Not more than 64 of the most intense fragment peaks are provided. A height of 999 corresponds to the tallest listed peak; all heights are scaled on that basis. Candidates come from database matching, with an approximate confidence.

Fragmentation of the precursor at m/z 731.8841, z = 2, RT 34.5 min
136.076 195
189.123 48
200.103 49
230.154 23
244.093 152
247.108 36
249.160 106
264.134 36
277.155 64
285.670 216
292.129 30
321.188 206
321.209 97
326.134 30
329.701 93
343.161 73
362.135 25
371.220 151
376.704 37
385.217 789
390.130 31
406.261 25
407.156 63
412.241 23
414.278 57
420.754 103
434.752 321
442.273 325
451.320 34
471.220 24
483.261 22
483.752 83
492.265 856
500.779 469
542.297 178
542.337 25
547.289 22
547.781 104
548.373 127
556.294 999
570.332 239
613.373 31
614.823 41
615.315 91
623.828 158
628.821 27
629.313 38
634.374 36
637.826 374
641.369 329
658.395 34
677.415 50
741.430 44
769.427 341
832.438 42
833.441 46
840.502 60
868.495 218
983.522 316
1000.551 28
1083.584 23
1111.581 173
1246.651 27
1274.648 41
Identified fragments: 136.076 Y immonium; 189.123 y_2; 200.103 internal-QA; 244.093 internal-DQ; 249.160 internal-YL-CO; 264.134 internal-QY-CO; 277.155 internal-YL; 292.129 internal-QY; 343.161 internal-QVD; 407.156 internal-DQY; 414.278 a_1; 434.752 b_5++; 442.273 b_1; 471.220 internal-QVDQ; 483.261 b_6-H2O++; 483.752 b_6-NH3++; 492.265 b_6++; 542.337 a_2; 547.289 b_7-H2O++; 547.781 b_7-NH3++; 556.294 b_7++; 570.332 b_2; 613.373 a_3; 628.821 b_8-H2O++; 629.313 b_8-NH3++; 637.826 b_8++; 641.369 b_3; 741.430 a_4; 769.427 b_4; 840.502 a_5; 868.495 b_5; 983.522 b_6; 1083.584 a_7; 1111.581 b_7; 1246.651 a_8; 1274.648 b_8
First choice: (+304.21)-HQAQVDQYLG
Probability: 0.99
Modified residues: a TMTpro tag on the N-terminus
Explained intensity: 65%
Cleavages seen: 8 of 9
Source protein: Reticulon-1 (Rtn1, Q8K0T0)
Protein's organism: Mus musculus
Neutral mass: 1461.754 Da
Peptide ends: one end was not made by the enzyme

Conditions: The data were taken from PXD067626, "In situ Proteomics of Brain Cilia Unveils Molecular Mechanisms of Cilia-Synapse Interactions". Sample from Mus musculus. Sample conditions: extract: streptavidin-enriched biotinylated proteins; fraction: fraction 3. Digestion was done with trypsin. Method used for fragmentation: HCD.